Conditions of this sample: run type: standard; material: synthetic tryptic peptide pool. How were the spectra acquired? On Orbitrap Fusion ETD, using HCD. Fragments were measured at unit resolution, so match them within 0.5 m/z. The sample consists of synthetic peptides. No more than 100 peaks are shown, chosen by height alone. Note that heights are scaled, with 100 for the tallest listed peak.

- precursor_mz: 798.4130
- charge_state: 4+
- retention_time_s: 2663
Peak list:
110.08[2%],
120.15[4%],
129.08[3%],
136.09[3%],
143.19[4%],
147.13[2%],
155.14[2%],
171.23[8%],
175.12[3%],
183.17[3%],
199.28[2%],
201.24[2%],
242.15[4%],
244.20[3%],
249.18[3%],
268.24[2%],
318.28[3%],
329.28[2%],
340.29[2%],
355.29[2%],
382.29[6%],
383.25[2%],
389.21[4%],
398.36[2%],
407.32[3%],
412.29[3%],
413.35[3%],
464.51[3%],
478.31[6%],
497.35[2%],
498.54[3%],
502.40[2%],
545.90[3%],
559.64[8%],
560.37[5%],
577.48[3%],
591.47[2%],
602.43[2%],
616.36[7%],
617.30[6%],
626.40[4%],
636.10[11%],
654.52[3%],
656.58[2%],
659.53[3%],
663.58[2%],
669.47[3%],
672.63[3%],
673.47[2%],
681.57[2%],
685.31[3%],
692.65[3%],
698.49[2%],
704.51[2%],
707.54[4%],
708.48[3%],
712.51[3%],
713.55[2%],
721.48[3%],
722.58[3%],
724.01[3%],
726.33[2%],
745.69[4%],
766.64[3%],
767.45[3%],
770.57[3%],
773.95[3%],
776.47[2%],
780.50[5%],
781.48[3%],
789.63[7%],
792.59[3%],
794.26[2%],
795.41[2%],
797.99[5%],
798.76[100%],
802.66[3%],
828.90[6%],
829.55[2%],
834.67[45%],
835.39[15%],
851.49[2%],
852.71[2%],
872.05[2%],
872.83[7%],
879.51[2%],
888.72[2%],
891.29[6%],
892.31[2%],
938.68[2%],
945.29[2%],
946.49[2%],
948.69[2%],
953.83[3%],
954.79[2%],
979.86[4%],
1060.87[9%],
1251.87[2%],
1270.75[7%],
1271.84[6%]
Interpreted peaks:
175.12  y1 +R
498.54  y4 +PLL
795.41  y6 +HC(+57.02)
1270.75  y11
636.10  y11 2+
891.29  y15 2+
1060.87  y18 2+ +PQN
707.54  y18 3+
834.67  y22 3+
171.23  b2 +AV
242.15  b3 +A
329.28  b4 +S
577.48  b6 +TF
835.39  y7-NH3
412.29  b5-H2O
143.19  a2
110.08  H immonium
120.15  F immonium
136.09  Y immonium
1271.84  y11 iso1
Suggested sequence: AVASTFIPGLNPQNPHYIPGYTGHC(+57.02)PLLR, very high
Mods: carbamidomethylation on C25
Molecular formula: C146H220N40O39S
Monoisotopic mass: 3189.6182 Da
Intensity explained: 30%
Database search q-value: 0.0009
Observed mass: 3189.623 Da
Order not fixed by the main ion series: A1-V2, T5-F6, P8-N11, P12-N14, P15-I18, P19-G23, H24-C25, P26-L28